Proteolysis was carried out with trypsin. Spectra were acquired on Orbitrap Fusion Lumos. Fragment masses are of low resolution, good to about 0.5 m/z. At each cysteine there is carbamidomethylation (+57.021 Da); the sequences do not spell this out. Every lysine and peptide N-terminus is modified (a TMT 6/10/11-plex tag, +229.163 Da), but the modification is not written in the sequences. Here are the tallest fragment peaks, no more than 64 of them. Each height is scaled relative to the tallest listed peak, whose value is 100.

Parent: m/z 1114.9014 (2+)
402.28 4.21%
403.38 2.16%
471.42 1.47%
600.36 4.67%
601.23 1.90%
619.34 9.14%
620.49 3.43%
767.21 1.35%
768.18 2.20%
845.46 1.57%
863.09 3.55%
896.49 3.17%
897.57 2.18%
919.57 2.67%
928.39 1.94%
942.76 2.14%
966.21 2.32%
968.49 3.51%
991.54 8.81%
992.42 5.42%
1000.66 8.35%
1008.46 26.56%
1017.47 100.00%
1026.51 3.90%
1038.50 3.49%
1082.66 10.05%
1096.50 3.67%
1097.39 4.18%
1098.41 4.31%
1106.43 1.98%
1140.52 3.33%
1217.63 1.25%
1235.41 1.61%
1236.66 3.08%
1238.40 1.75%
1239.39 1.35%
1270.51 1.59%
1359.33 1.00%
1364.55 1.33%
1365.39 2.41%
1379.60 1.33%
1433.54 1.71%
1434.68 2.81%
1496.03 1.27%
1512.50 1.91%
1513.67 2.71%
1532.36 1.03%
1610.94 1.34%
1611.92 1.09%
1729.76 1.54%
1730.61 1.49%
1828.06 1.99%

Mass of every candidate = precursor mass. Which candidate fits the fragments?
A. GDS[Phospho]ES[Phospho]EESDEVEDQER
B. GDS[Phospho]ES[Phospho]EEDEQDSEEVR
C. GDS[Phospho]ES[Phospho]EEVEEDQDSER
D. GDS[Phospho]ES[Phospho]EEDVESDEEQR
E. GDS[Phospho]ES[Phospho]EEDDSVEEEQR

The answer is GDS[Phospho]ES[Phospho]EEDEQDSEEVR, option B.

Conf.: 99%
Matched peaks:
* 619.34 = y5
* 991.54 = y8
* 992.42 = y8 iso1
* 600.36 = b4-H3PO4
* 402.28 = b2
* 620.49 = y5 iso1
* 1140.52 = b8-H3PO4
* 896.49 = b6-H3PO4
* 1513.67 = y12-H2O
* 966.21 = a6
* 897.57 = b6-H3PO4 iso1
* 1512.50 = b11-H3PO4
* 601.23 = b4-H3PO4 iso1
* 1238.40 = b8
* 1433.54 = y12-H3PO4
* 1729.76 = y14-H3PO4
* 1730.61 = y14-H3PO4 iso1
* 471.42 = b3-H3PO4
* 1239.39 = b8 iso1
* 767.21 = b5-H3PO4